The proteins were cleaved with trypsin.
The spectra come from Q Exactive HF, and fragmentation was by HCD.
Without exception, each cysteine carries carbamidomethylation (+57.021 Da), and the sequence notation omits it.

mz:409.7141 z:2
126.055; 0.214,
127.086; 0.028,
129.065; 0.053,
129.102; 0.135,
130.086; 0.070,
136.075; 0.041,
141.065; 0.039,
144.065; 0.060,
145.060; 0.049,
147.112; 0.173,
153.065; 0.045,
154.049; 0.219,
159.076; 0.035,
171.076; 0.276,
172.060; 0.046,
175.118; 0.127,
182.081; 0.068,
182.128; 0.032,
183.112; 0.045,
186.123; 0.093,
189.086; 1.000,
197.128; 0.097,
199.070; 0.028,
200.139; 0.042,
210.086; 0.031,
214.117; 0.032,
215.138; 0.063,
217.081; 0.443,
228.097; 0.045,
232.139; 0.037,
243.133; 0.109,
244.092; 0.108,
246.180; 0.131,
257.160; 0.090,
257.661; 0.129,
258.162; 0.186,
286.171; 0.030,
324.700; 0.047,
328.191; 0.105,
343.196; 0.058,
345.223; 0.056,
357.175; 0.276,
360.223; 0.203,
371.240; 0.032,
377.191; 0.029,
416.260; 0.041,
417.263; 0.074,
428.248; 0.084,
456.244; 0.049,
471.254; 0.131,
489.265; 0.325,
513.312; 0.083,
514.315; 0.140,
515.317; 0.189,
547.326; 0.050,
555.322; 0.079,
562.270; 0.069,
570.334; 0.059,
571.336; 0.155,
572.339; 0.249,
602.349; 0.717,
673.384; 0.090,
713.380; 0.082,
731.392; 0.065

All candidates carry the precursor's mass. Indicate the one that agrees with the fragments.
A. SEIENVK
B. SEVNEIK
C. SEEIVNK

A, namely SEIENVK.

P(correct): 99%
Explained peaks:
- y1-H2O, 129.102
- y1-NH3, 130.086
- y1, 147.112
- internal NV-CO, 186.123
- a2, 189.086
- b2-H2O, 199.070
- internal NV, 214.117
- internal EI-CO, 215.138
- b2, 217.081
- internal EI, 243.133
- internal EN, 244.092
- y2, 246.180
- y3-NH3, 343.196
- internal IEN, 357.175
- y3, 360.223
- internal IENV, 456.244
- y4-H2O, 471.254
- y4, 489.265
- y5, 602.349
- y6-H2O, 713.380
- y6, 731.392
Probably co-isolated: GSTGPAGIR, charge 2, m/z 408.22; its peaks: b2 145.060, y1 175.118, y3 345.223, y4 416.260, y5 513.312, y6 570.334